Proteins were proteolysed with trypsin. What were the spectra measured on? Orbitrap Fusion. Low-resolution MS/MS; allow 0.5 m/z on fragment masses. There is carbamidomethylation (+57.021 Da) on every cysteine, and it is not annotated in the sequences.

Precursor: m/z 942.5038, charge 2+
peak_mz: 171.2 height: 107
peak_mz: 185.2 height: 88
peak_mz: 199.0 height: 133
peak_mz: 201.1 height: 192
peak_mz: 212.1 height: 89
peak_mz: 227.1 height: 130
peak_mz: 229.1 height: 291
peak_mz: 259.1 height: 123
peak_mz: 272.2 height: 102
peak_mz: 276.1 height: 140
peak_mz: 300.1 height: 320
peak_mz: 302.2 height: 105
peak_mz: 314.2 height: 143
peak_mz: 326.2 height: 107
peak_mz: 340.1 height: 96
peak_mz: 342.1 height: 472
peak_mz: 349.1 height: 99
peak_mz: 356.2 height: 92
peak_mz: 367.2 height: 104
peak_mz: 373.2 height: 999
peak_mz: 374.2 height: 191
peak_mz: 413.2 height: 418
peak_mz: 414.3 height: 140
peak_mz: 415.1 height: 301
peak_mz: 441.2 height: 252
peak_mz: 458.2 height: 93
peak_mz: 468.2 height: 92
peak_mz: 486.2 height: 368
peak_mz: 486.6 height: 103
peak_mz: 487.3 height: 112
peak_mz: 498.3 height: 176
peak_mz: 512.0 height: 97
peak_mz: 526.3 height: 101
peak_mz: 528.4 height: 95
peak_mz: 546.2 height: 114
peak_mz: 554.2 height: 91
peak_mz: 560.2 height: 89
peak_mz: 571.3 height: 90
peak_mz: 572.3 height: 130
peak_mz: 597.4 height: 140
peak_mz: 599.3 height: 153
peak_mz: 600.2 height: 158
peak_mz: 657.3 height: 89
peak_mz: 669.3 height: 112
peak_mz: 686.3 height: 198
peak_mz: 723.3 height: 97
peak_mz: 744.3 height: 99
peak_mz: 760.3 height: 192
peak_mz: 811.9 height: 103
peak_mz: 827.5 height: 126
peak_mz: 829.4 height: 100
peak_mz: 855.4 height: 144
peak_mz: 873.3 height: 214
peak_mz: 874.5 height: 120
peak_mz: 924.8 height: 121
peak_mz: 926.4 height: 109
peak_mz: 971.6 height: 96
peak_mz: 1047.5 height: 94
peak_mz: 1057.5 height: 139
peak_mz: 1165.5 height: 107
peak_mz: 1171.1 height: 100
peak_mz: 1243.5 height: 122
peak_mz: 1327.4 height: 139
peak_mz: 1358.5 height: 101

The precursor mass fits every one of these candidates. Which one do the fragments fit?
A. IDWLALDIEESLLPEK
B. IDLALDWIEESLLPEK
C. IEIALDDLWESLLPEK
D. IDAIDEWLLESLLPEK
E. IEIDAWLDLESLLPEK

The answer is B. Matched b and y ions per candidate: 10 for A, 13 for B, 6 for C, 10 for D and 6 for E.

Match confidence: 99%
Explained peaks: 201.1 = a2, 229.1 = b2, 276.1 = y2, 314.2 = a3, 342.1 = b3, 373.2 = y3, 374.2 = y3 iso1, 413.2 = b4, 414.3 = b4 iso1, 468.2 = y4-H2O, 486.2 = y4, 498.3 = a5, 526.3 = b5, 599.3 = y5, 669.3 = y6-NH3, 686.3 = y6, 827.5 = b7, 926.4 = y8-H2O, 1057.5 = y9, 1243.5 = y10, 1358.5 = y11